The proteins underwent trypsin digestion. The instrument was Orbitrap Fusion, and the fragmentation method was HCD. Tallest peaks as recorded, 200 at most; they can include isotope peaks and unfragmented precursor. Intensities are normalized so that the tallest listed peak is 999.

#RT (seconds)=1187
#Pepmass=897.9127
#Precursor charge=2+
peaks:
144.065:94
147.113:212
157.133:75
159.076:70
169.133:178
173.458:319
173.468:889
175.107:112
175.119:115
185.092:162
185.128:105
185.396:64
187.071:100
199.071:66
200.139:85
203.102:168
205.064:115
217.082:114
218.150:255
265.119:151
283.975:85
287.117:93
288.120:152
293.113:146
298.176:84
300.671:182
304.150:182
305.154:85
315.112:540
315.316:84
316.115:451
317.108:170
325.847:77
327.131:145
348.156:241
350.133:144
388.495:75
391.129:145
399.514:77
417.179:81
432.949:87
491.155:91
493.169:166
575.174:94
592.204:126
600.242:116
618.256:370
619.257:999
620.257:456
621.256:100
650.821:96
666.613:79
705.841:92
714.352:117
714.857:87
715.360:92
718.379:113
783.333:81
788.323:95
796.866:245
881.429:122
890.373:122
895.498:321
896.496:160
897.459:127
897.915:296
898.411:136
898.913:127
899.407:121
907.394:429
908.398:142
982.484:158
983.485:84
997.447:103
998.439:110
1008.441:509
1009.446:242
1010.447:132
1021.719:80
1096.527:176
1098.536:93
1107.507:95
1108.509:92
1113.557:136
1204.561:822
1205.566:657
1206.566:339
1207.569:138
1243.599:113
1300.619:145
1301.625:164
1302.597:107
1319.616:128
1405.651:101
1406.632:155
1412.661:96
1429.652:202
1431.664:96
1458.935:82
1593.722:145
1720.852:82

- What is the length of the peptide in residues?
  It has 15 residues.

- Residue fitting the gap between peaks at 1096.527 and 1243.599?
  Difference 147.072, in line with phenylalanine (F) (residue mass 147.068).

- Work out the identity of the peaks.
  [(147.11, "y1"), (175.11, "a2"), (185.09, "b2-H2O"), (200.14, "y2-H2O"), (203.10, "b2"), (218.15, "y2"), (348.16, "b3-H2O"), (650.82, "y11++"), (718.38, "y6"), (796.87, "y13++"), (881.43, "y7"), (897.92, "p++"), (898.41, "p++ isotope"), (898.91, "p++ 2nd isotope"), (899.41, "p++ 3rd isotope"), (982.48, "y8"), (983.49, "y8 isotope"), (1096.53, "y9"), (1243.60, "y10"), (1300.62, "y11"), (1301.63, "y11 isotope"), (1429.65, "y12")]

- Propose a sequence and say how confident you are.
  * TTYEGFNTYNKEEAK, 99%
Further peaks fit a co-eluting peptide: GM(+15.99)GESNPVTGNTC(+57.02)DNVK, charge 2, m/z 898.38; its peaks: b2 205.06, b4 391.13, b6 592.20, b8 788.32, y8 907.39, y9 1008.44, y10 1107.51, y11 1204.56